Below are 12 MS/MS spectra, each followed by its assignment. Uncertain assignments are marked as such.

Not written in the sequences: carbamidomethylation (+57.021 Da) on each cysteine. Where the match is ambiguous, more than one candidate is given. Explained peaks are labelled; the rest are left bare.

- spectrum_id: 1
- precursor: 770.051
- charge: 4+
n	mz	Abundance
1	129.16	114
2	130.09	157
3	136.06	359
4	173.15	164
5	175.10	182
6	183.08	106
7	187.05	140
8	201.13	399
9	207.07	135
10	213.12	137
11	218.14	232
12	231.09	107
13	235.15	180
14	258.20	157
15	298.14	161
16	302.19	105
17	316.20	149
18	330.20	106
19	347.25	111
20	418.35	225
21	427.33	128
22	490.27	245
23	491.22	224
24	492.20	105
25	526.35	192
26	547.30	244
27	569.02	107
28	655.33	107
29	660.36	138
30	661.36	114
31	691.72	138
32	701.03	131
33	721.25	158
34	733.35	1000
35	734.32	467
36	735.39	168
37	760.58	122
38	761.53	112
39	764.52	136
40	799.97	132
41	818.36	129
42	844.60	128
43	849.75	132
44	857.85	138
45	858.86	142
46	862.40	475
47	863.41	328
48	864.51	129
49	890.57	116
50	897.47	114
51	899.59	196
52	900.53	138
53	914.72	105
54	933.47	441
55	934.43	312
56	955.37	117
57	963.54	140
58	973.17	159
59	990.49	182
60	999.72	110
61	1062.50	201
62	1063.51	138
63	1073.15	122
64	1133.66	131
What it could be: unknown

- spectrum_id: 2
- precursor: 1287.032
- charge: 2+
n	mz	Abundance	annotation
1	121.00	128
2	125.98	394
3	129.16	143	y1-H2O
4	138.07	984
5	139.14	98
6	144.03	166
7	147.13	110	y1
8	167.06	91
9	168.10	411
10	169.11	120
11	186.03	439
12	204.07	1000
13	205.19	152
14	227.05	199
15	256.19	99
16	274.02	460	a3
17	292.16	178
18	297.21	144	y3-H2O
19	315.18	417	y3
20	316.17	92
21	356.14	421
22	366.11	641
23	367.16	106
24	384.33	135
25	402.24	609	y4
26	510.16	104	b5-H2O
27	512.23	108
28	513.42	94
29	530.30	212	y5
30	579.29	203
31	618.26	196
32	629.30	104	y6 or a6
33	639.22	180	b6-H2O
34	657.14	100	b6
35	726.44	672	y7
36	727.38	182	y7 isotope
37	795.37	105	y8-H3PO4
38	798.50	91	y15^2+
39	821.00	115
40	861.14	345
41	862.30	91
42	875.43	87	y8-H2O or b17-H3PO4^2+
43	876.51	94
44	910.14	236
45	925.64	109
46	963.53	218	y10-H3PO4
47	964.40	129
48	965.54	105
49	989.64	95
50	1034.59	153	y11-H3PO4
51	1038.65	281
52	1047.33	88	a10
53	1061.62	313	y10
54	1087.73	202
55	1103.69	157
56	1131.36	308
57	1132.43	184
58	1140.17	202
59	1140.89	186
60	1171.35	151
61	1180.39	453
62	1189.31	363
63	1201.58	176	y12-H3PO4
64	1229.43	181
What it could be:
1. ETAPEEPGS(ph)PAKS(ph)APAS(ph)PVQSPAK, 0.85
2. ET(ph)APEEPGSPAKS(ph)APAS(ph)PVQSPAK, 0.10
Chemical formula: C100H164N27O46P3

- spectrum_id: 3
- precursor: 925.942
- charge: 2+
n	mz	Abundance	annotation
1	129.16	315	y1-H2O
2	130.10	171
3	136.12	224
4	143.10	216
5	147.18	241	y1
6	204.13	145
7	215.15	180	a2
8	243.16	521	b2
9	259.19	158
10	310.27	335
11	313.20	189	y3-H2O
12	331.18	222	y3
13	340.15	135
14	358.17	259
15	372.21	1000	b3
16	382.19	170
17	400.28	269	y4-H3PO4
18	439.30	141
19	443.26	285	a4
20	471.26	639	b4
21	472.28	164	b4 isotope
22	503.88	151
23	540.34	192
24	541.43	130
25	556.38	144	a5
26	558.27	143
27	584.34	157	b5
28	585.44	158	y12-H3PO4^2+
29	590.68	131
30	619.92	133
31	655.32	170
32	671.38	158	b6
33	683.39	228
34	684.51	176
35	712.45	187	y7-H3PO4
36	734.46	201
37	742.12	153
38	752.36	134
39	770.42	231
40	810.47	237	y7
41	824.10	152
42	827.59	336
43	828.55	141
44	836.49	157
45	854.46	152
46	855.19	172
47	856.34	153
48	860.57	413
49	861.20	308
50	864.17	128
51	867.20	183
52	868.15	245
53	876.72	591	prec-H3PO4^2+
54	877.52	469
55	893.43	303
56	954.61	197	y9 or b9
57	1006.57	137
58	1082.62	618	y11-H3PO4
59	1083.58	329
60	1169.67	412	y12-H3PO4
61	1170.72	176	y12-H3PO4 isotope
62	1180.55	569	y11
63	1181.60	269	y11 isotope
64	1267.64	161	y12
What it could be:
1. IEEVLSPEGSPSKS(ph)PSK, 0.90
Chemical formula: C76H128N19O32P

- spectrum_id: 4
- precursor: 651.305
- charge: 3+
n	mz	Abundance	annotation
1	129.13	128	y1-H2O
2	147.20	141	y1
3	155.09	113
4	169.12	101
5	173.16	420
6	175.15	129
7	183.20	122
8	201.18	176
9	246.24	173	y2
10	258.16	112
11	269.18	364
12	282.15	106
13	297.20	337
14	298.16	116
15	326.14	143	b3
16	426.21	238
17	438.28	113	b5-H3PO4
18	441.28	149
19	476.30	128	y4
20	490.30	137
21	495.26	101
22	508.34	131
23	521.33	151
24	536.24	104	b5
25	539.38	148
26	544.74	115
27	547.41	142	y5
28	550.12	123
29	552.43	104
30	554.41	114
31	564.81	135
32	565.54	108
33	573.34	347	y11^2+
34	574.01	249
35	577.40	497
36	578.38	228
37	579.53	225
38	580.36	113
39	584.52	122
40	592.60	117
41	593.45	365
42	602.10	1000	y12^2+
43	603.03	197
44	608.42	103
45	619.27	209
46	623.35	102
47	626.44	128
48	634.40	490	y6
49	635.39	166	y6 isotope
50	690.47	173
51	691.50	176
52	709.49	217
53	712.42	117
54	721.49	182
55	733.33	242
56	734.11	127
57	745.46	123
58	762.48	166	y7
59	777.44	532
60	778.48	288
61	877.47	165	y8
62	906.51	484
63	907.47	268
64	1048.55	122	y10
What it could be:
1. TGS(ph)PLTIGPGNDQSATEVK, 0.75
2. T(ph)GSPLTIGPGNDQSATEVK, 0.25

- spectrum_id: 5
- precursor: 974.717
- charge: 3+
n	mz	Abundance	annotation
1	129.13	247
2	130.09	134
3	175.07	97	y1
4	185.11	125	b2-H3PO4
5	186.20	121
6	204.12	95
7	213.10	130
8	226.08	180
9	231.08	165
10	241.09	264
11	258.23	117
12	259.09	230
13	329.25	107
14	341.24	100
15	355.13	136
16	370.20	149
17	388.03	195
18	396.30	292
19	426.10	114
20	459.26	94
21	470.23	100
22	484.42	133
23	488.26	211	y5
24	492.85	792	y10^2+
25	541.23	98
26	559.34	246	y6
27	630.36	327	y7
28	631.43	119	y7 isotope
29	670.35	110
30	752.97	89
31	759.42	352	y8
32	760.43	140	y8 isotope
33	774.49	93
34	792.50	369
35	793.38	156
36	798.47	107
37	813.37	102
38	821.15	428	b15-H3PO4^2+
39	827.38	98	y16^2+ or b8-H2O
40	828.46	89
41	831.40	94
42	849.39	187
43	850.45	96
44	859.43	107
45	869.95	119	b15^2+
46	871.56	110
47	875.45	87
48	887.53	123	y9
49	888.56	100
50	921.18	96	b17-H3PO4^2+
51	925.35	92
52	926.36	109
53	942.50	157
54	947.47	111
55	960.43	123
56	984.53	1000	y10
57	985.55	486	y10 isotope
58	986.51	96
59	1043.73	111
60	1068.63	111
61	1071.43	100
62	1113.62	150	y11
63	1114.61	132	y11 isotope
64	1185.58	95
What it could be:
1. TT(ph)ESGSDSES(ph)KPDQEAEPQEAAGAQGR, 0.10
2. TT(ph)ESGSDS(ph)ESKPDQEAEPQEAAGAQGR, 0.10
3. TT(ph)ESGS(ph)DSESKPDQEAEPQEAAGAQGR, 0.10
4. TT(ph)ES(ph)GSDSESKPDQEAEPQEAAGAQGR, 0.10
5. something else, 0.60

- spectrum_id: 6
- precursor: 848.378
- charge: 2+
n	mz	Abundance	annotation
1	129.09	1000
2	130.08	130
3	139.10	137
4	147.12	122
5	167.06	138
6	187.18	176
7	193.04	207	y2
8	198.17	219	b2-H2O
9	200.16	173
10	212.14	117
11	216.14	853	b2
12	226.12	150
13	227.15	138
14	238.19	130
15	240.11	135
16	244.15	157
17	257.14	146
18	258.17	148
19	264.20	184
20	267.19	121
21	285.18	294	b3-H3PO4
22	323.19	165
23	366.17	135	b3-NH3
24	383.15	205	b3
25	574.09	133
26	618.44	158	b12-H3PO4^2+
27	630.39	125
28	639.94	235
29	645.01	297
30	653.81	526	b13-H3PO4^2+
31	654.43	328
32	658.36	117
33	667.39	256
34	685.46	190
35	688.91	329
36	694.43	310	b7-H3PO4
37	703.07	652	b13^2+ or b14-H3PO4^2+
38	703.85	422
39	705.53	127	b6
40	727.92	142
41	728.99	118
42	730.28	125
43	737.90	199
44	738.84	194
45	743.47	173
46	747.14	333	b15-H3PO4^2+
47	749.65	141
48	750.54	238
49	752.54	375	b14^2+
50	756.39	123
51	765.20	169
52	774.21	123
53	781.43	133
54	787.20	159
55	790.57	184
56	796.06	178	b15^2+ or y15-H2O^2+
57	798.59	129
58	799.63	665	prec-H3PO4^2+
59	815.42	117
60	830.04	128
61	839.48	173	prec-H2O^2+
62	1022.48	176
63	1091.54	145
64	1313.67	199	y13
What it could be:
1. SKS(ph)PPKSPEEEGAVSS, 0.90
2. S(ph)KSPPKSPEEEGAVSS, 0.05
Chemical formula: C67H111N18O31P

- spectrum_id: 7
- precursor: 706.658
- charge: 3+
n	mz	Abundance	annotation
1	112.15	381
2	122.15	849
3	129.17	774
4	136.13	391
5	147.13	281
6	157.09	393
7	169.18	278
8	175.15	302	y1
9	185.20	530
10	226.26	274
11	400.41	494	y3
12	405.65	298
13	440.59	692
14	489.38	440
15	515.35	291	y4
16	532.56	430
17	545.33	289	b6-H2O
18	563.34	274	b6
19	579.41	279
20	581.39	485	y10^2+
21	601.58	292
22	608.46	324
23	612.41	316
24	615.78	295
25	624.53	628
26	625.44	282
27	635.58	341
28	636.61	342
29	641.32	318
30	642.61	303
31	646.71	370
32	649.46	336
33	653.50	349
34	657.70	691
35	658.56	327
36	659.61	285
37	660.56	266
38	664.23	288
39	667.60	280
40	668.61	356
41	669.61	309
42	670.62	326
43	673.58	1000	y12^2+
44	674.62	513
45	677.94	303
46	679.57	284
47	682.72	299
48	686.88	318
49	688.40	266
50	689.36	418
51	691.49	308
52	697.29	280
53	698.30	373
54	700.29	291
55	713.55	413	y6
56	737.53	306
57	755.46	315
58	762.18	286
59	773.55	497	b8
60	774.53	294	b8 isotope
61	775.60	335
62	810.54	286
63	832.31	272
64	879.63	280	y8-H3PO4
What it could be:
1. M(ox)GPSSSPIPSPSPS(ph)PTDPKR, 0.90
2. M(ox)GPSSSPIPSPS(ph)PSPTDPKR, 0.05
Chemical formula: C86H141N24O34PS

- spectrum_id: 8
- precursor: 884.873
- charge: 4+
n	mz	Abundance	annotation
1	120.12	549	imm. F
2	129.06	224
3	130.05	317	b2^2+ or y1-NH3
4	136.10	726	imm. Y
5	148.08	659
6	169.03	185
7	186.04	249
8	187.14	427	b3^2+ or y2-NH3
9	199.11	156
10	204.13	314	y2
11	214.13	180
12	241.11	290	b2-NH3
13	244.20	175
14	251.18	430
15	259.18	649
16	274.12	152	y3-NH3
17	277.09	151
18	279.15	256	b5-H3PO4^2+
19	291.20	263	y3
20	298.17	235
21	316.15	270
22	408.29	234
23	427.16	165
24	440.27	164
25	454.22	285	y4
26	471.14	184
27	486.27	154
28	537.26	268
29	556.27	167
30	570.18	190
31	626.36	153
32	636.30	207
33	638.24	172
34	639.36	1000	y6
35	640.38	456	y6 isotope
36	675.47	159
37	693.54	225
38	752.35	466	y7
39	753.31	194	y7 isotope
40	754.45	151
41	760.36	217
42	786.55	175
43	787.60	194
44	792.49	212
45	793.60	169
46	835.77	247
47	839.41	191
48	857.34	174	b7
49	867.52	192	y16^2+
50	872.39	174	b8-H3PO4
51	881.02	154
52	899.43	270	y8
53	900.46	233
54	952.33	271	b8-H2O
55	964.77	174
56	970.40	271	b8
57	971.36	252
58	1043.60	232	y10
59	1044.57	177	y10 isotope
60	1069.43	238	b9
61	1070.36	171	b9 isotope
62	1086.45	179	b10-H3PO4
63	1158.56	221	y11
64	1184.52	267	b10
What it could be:
1. KEDS(ph)DDSLVDYGEGVNGQFNEDGSFIGQYSGK, 0.80
2. KEDSDDS(ph)LVDYGEGVNGQFNEDGSFIGQYSGK, 0.15

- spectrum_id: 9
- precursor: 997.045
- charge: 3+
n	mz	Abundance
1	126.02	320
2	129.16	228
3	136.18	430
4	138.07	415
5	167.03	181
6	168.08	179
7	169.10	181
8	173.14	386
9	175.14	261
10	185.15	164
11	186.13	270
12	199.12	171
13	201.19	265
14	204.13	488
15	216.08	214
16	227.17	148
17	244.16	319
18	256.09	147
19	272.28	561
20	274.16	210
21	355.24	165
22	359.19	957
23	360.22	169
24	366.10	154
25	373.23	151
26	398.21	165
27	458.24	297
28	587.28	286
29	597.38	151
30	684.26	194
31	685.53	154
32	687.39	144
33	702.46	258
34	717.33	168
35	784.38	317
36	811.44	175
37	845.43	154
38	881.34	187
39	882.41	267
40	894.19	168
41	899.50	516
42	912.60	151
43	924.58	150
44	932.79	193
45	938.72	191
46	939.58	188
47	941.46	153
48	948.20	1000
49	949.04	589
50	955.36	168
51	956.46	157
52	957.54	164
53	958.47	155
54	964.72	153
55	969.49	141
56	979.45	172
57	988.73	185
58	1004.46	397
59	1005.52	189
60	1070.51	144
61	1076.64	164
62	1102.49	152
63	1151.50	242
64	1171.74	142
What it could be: not identified

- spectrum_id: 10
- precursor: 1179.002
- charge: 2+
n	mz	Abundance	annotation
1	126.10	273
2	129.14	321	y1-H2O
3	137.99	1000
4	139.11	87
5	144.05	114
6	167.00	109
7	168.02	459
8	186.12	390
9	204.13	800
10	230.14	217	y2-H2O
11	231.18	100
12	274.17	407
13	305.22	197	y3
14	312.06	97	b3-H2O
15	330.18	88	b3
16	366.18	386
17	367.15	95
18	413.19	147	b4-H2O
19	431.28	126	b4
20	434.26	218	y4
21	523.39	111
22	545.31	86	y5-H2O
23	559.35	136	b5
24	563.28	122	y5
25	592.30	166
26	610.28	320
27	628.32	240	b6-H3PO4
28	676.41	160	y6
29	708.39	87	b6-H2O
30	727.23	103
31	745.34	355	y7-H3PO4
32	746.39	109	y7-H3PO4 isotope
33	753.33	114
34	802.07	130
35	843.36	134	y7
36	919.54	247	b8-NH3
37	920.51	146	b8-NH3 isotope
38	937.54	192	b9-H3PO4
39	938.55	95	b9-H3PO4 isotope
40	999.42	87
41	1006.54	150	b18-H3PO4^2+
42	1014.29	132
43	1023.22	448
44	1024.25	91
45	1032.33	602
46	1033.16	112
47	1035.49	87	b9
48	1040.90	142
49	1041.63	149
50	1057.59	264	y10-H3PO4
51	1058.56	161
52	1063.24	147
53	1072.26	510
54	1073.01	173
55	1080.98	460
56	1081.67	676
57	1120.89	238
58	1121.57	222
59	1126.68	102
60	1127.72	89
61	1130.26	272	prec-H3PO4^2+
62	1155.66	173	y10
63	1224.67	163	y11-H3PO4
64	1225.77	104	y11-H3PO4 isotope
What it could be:
1. EAETKS(ph)PLVS(ph)PSKS(ph)LEEGTK, 0.75
2. EAETKS(ph)PLVS(ph)PS(ph)KSLEEGTK, 0.20

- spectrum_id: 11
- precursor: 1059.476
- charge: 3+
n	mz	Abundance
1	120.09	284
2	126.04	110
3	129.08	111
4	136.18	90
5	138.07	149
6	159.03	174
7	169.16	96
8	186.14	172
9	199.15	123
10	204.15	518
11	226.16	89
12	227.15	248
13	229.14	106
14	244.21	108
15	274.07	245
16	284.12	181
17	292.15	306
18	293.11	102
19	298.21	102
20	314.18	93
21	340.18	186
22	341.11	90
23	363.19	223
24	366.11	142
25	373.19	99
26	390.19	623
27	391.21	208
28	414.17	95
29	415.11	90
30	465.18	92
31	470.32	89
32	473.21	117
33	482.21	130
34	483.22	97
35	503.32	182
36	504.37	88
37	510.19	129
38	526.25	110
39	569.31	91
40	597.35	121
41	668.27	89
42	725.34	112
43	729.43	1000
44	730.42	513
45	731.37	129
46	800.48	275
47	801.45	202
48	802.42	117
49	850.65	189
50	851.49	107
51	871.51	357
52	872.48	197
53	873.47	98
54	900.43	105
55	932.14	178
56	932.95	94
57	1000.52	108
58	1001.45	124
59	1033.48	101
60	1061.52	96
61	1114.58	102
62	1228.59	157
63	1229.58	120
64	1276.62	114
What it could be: no confident match

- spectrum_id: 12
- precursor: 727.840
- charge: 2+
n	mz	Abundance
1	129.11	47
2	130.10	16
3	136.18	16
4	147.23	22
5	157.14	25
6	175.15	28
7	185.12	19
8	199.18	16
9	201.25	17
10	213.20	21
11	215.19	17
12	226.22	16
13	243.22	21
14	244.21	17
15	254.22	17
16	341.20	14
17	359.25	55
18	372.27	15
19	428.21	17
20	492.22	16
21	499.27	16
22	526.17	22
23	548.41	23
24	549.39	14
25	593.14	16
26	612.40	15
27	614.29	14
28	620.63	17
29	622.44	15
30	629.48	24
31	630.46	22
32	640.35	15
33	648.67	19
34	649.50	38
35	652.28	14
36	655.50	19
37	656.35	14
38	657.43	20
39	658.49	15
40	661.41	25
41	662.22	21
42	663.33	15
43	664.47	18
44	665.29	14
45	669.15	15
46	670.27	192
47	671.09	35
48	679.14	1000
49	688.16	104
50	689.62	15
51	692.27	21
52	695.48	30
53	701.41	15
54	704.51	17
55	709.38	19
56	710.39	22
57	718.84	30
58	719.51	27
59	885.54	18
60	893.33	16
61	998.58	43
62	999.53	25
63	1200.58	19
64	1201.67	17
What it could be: unidentified

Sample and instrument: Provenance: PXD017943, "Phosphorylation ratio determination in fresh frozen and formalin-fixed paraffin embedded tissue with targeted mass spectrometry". organism=Homo sapiens. Recorded on Orbitrap Fusion Lumos. Fragment tolerance: 0.5 m/z.